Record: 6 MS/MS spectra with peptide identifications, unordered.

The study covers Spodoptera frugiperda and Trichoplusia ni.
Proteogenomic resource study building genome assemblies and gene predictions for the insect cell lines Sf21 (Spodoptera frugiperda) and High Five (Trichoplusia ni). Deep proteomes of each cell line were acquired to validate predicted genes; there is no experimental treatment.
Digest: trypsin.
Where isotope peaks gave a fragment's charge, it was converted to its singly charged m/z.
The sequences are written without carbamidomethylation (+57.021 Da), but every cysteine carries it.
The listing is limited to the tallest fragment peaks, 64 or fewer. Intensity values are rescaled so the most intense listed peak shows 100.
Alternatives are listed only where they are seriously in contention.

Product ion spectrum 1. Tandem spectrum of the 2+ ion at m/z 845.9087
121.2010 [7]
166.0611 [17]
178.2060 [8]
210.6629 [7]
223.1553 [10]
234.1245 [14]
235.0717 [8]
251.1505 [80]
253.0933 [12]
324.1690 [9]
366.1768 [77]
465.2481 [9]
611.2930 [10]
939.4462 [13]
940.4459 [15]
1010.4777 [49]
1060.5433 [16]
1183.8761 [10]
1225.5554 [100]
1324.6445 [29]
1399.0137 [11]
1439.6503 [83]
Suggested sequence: LHDVSQAAQELCYR at M+1, highly likely
Modifications: only the fixed ones
Fragment assignments: 223.1553: a2, 251.1505: b2, 253.0933: int. HD, 366.1768: b3, 465.2481: b4, 611.2930: y4, 939.4462: y7, 940.4459: y7 isotope, 1010.4777: y8, 1225.5554: y10, 1324.6445: y11, 1439.6503: y12

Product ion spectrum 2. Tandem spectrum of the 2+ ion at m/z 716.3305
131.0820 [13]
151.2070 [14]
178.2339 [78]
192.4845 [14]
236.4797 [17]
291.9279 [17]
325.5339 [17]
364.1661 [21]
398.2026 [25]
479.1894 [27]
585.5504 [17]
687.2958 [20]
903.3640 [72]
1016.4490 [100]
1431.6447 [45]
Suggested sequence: SAGSLISEHAN[Deamidated]GCK, highly likely
Modifications: deamidation on N11
Fragment assignments: 131.0820: a2, 364.1661: y3, 398.2026: b5-H2O, 479.1894: y4, 687.2958: y6, 903.3640: y8, 1016.4490: y9

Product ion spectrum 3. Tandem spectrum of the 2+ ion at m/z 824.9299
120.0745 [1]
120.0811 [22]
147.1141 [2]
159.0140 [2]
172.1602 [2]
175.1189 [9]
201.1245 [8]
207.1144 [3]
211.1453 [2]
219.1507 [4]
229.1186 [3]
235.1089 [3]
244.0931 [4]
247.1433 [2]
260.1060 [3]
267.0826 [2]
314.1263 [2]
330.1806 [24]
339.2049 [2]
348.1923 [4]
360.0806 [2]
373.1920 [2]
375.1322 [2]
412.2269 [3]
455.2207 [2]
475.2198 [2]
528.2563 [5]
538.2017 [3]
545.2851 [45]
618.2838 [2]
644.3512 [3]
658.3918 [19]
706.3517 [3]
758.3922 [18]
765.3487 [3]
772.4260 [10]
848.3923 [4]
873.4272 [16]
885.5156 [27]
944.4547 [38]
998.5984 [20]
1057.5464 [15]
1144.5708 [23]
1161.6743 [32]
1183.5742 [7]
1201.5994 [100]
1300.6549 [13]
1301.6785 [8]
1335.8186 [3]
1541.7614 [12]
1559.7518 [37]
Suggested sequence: ISFVGSLADNVPSWR at M+1, almost certain
Modifications: none
Fragment assignments: 120.0811: F immonium, 175.1189: y1, 201.1245: b2, 207.1144: int. SF-CO, 219.1507: int. FV-CO, 235.1089: int. SF, 247.1433: int. FV, 330.1806: b3-H2O, 348.1923: b3, 528.2563: y4-NH3, 545.2851: y4, 644.3512: y5, 758.3922: y6, 873.4272: y7, 944.4547: y8, 1057.5464: y9, 1144.5708: y10, 1183.5742: y11-H2O, 1201.5994: y11, 1300.6549: y12

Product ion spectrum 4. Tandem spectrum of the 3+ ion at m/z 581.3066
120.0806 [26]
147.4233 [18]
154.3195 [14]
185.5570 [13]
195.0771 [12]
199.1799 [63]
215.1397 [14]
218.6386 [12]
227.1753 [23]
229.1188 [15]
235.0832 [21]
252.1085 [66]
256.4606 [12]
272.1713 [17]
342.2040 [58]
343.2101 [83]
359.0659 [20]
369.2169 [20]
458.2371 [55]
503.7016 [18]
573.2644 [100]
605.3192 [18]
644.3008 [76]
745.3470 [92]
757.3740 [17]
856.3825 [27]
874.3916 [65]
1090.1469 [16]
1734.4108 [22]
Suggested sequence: LLDLPTTLETADDAPR at M+1, almost certain
Modifications: none
Fragment assignments: 199.1799: a2, 215.1397: int. TL, 227.1753: b2, 229.1188: int. LD, 272.1713: y2, 342.2040: b3, 343.2101: y3, 458.2371: y4, 573.2644: y5, 644.3008: y6, 745.3470: y7, 856.3825: y8-H2O, 874.3916: y8

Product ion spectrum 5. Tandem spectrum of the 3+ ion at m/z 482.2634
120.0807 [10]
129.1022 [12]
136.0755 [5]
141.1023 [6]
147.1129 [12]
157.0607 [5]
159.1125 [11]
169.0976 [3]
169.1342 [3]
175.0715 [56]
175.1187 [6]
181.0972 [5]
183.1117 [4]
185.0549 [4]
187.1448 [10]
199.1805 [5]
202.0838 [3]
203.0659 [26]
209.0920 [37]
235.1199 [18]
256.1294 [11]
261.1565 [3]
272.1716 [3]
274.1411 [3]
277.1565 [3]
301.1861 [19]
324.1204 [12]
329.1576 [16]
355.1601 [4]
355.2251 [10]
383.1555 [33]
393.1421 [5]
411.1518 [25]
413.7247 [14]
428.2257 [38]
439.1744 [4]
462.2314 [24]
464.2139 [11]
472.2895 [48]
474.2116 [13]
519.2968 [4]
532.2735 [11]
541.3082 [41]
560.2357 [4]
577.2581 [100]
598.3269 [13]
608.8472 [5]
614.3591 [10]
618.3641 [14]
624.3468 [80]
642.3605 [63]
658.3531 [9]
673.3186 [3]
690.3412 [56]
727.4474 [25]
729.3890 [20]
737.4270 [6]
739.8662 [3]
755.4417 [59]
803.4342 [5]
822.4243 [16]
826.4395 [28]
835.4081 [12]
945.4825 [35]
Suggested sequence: RGDVLTLLN[Deamidated]SNNK, highly likely
Modifications: deamidation on N9
Fragment assignments: 129.1022: y1-H2O, 147.1129: y1, 175.0715: int. N[Deamidated]S-CO, 185.0549: int. N[Deamidated]S-H2O, 202.0838: int. SN, 203.0659: int. N[Deamidated]S, 261.1565: y2, 329.1576: b3, 428.2257: b4, 462.2314: y4, 541.3082: b5, 560.2357: y5-NH3, 577.2581: y5, 614.3591: a6, 624.3468: b6-H2O, 642.3605: b6, 673.3186: y6-NH3, 690.3412: y6, 727.4474: a7, 737.4270: b7-H2O, 755.4417: b7, 803.4342: y7

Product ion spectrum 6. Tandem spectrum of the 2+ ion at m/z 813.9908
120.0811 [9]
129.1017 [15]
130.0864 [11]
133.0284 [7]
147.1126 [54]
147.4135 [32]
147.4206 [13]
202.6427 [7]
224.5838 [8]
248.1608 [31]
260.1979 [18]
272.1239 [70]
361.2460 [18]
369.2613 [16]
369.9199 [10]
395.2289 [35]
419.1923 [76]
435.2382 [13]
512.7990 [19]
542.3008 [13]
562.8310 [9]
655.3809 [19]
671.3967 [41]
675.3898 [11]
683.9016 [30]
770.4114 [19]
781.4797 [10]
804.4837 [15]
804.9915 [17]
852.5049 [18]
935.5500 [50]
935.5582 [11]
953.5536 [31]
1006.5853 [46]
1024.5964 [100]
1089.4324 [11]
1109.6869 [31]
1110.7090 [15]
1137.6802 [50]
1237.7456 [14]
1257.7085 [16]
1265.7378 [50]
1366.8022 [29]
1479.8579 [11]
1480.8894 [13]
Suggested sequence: VLRPFPAATALQTLK at M+1, almost certain
Modifications: none
Fragment assignments: 120.0811: F immonium, 129.1017: y1-H2O, 130.0864: y1-NH3, 147.1126: y1, 260.1979: y2, 361.2460: y3, 369.2613: b3, 512.7990: b10²⁺, 675.3898: b13-NH3²⁺, 683.9016: b13²⁺, 781.4797: b7, 804.4837: precursor-H2O²⁺, 804.9915: precursor-NH3²⁺, 852.5049: b8, 935.5500: b9-H2O, 953.5536: b9, 1006.5853: b10-H2O, 1024.5964: b10, 1109.6869: a11, 1137.6802: b11, 1237.7456: a12, 1257.7085: y12, 1265.7378: b12, 1366.8022: b13, 1479.8579: b14